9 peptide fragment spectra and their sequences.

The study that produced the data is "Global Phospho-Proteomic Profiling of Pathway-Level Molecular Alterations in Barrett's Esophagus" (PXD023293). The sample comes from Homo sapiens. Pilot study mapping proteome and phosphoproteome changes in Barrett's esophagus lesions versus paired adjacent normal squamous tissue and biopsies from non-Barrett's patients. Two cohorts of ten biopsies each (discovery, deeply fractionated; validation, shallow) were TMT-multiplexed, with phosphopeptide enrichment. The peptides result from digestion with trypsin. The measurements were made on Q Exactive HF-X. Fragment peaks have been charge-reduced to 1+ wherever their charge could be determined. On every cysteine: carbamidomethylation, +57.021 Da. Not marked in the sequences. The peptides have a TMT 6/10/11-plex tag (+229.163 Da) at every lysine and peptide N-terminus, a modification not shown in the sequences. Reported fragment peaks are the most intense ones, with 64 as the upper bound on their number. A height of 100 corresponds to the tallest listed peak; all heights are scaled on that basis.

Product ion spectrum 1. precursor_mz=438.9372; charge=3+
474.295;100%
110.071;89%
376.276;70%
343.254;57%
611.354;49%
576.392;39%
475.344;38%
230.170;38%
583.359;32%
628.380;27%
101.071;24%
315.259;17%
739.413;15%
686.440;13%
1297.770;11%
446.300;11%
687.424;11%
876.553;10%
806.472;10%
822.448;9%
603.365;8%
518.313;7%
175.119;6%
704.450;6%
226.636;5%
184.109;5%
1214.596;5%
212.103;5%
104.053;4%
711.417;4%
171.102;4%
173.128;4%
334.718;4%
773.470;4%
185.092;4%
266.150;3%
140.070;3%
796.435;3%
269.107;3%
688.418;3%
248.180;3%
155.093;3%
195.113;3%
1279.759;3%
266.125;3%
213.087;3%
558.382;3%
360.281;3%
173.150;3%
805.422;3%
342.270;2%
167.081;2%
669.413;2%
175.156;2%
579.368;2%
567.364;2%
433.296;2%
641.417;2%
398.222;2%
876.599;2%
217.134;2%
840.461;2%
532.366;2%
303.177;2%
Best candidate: IMHQTVK
Confidence: 99%
Calculated mass: 1313.7895 Da
Matched intensity: 78%
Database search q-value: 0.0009
From protein: Hexokinase-1 (HK1, P19367)
Location: 874-880
Interpreted peaks: imm Q = 101.07, imm M = 104.05, imm H = 110.07, cleaved tag = 230.17, int. HQ = 266.13, int. MH = 269.11, a1 = 315.26, b1 = 343.25, y1 = 376.28, a2 = 446.30, b2 = 474.30, y2 = 475.34, y3-18 = 558.38, y3 = 576.39, a3 = 583.36, b3 = 611.35, y4-18 = 686.44, y4-17 = 687.42, y4 = 704.45, a4 = 711.42, b4 = 739.41, b5-18 = 822.45, b5 = 840.46

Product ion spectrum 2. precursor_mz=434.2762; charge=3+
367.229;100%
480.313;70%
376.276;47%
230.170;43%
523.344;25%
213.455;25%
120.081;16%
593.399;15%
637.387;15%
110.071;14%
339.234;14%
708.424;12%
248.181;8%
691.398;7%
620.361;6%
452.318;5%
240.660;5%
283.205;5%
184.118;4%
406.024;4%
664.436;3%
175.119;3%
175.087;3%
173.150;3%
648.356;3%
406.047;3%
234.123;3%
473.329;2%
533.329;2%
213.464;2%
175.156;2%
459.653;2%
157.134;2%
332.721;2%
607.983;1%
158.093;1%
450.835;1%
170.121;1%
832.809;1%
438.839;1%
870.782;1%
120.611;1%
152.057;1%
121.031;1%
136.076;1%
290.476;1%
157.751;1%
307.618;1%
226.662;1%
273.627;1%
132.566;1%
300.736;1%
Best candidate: HILANFK
Confidence: 99%
Calculated mass: 1299.8069 Da
Matched intensity: 82%
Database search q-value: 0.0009
Interpreted peaks: imm H = 110.07, imm F = 120.08, b1^2+ = 184.12, cleaved tag = 230.17, b2^2+ = 240.66, b4^2+ = 332.72, a1 = 339.23, b1 = 367.23, y1 = 376.28, a2 = 452.32, b2 = 480.31, y2 = 523.34, b3 = 593.40, y3-17 = 620.36, y3 = 637.39, b4 = 664.44, y4-17 = 691.40, y4 = 708.42

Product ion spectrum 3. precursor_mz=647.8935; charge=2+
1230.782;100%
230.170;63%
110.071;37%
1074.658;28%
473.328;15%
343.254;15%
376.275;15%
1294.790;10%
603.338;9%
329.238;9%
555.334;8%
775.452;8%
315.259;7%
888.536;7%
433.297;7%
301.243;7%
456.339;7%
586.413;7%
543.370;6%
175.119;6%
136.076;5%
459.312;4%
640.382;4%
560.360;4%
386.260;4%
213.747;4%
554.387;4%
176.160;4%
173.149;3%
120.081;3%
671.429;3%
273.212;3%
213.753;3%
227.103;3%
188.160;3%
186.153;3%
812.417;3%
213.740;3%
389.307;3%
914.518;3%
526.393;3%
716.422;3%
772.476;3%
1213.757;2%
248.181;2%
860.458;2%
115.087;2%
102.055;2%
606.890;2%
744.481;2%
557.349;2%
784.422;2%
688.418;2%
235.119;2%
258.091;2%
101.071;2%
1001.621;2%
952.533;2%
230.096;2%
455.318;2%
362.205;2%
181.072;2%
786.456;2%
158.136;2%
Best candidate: LLSQTM[Oxidation]K
Confidence: 90%
Calculated mass: 1293.7732 Da
Matched intensity: 31%
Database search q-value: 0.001
From protein: Lipopolysaccharide-responsive and beige-like anchor protein (LRBA, P50851)
Location: 1883-1889
Interpreted peaks: imm Q = 101.07, cleaved tag = 230.17, a1 = 315.26, b1 = 343.25, y1 = 376.28, b2 = 456.34, y2-64 = 459.31, b3 = 543.37, y3-64 = 560.36, b4 = 671.43, y4-64 = 688.42, a5 = 744.48, b5 = 772.48, y5-64 = 775.45, y6-64 = 888.54, y6 = 952.53

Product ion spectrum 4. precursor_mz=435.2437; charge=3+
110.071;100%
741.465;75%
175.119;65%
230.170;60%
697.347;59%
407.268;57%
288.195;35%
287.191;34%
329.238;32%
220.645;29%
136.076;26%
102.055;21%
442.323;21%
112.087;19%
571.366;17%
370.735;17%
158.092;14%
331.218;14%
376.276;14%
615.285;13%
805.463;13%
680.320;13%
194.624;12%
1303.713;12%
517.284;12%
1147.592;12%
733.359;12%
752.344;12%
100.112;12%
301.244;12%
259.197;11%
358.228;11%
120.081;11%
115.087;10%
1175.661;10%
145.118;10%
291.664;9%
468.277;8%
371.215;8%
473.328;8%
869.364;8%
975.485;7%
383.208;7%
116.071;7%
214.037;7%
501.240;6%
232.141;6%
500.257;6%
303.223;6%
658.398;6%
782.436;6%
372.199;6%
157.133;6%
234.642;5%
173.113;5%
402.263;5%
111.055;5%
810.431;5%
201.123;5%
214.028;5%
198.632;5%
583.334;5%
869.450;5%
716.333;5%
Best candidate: VLESEEGRR
Confidence: 99%
Calculated mass: 1302.7095 Da
Matched intensity: 33%
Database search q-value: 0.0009
From protein: Sphingomyelin phosphodiesterase 3 (SMPD3, Q9NY59)
Location: 571-579
Interpreted peaks: imm E = 102.06, imm R-17 = 112.09, y1-17 = 158.09, y1 = 175.12, y3^2+ = 194.62, cleaved tag = 230.17, a1 = 301.24, b1 = 329.24, y2 = 331.22, y3-17 = 371.22, b2 = 442.32, y4-17 = 500.26, y4 = 517.28, b3 = 571.37, b4 = 658.40, y6-17 = 716.33, y6 = 733.36, y8 = 975.49, parent = 1303.71

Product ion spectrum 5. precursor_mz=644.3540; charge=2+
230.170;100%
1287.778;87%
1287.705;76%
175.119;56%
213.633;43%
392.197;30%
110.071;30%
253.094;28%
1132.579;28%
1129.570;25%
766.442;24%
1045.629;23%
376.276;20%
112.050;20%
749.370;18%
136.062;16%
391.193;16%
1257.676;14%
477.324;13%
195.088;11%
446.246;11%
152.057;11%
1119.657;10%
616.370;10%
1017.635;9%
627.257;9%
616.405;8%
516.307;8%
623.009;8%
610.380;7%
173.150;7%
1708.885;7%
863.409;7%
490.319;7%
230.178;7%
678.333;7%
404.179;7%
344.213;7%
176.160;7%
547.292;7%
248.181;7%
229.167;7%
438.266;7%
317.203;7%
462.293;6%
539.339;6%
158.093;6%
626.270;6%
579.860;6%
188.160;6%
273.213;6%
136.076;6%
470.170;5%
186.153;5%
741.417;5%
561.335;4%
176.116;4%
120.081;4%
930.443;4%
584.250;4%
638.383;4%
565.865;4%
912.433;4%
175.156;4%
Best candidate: SETMAYK
Confidence: 90%
Calculated mass: 1286.6946 Da
Matched intensity: 28%
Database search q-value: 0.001
Interpreted peaks: imm Y = 136.08, cleaved tag = 230.17, b1 = 317.20, y1 = 376.28, b2 = 446.25, y2 = 539.34, b3 = 547.29, y3 = 610.38, b4 = 678.33, y4 = 741.42, b5 = 749.37, b6 = 912.43, parent = 1287.71

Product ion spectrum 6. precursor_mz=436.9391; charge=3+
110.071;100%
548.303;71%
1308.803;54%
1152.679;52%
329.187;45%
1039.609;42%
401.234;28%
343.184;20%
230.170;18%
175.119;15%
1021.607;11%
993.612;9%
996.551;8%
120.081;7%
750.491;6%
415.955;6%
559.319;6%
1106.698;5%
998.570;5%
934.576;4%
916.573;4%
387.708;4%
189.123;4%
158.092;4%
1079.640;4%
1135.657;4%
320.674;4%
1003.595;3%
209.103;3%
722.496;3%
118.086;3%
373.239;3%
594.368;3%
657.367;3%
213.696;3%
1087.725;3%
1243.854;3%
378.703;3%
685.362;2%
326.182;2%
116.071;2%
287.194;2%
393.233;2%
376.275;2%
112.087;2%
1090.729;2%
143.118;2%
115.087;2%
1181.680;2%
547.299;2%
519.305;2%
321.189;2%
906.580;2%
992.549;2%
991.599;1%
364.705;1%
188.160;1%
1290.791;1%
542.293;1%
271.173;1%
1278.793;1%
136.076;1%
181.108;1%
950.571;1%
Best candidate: YKPSSLR
Confidence: 90%
Calculated mass: 1307.7967 Da
Matched intensity: 24%
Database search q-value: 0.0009
From protein: NADH dehydrogenase [ubiquinone] 1 beta subcomplex subunit 4 (NDUFB4, O95168)
Location: 6-12
Interpreted peaks: imm R-17 = 112.09, imm Y = 136.08, y1-17 = 158.09, y1 = 175.12, cleaved tag = 230.17, y2-17 = 271.17, b1 = 393.23, y5-17 = 542.29, y5 = 559.32, a2 = 722.50, b2 = 750.49, a4 = 906.58, y6 = 916.57, b4 = 934.58, a5 = 993.61, b5-18 = 1003.60, b5 = 1021.61, parent = 1308.80

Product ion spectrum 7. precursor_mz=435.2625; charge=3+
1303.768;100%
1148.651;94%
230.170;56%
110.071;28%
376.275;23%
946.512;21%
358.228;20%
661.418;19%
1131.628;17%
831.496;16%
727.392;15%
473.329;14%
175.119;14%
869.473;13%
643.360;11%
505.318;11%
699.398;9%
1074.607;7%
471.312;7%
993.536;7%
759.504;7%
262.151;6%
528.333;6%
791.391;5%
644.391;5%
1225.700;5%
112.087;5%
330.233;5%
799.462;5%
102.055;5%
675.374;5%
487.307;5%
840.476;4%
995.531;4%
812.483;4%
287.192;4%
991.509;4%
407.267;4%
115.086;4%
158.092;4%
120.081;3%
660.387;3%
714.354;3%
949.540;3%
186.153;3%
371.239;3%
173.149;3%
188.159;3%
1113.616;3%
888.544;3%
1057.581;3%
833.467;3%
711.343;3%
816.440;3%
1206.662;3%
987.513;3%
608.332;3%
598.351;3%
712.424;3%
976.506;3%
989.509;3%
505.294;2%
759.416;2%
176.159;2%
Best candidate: QLGDREK
Confidence: 99%
Calculated mass: 1302.7661 Da
Matched intensity: 44%
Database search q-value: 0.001
From protein: Nuclear factor NF-kappa-B p105 subunit (NFKB1, P19838)
Location: 187-193
Interpreted peaks: imm E = 102.06, imm R-17 = 112.09, cleaved tag = 230.17, a1 = 330.23, b1 = 358.23, y1 = 376.28, b2 = 471.31, y2-18 = 487.31, y2 = 505.32, b3 = 528.33, b4 = 643.36, y3-17 = 644.39, y3 = 661.42, y4-17 = 759.42, b5 = 799.46, y5-17 = 816.44, y5 = 833.47, parent = 1303.77

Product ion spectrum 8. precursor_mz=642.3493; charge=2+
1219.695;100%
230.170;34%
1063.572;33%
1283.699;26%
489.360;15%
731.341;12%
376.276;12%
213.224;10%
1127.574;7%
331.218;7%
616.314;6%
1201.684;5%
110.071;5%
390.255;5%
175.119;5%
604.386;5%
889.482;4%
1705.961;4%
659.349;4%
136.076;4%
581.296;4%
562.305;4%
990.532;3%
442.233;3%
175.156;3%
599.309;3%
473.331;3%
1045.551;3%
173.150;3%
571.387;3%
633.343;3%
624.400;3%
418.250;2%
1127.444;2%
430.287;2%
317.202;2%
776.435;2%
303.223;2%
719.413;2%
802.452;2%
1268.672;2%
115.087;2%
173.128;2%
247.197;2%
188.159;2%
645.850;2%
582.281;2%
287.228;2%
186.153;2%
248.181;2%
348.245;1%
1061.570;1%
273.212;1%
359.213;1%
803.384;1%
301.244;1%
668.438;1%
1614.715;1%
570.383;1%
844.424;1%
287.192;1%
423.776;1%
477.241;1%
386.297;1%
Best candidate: TSM[Oxidation]DDLK
Confidence: 90%
Calculated mass: 1282.6844 Da
Matched intensity: 36%
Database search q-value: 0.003
From protein: Laminin subunit alpha-4 (LAMA4, Q16363)
Location: 850-856
Interpreted peaks: cleaved tag = 230.17, a1 = 303.22, b1 = 331.22, y1 = 376.28, a2 = 390.26, b2 = 418.25, y6^2+ = 477.24, y2 = 489.36, y3 = 604.39, b4-64 = 616.31, parent-18^2+ = 633.34, y4 = 719.41, b5-64 = 731.34, y5-64 = 802.45, b6-64 = 844.42, y6-64 = 889.48, parent = 1283.70

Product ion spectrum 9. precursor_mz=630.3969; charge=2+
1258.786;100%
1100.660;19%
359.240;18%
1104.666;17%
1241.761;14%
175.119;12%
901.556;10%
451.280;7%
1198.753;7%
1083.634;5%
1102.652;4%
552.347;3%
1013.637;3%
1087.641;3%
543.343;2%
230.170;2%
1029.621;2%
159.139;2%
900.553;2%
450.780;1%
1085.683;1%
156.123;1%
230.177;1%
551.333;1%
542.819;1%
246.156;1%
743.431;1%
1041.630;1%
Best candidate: AKQDLAR
Confidence: 95%
Calculated mass: 1258.7763 Da
Matched intensity: 22%
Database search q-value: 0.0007
Interpreted peaks: y1 = 175.12, cleaved tag = 230.17, y2 = 246.16, y3 = 359.24, b4^2+ = 451.28, b6^2+ = 543.34, b4 = 901.56, b6 = 1085.68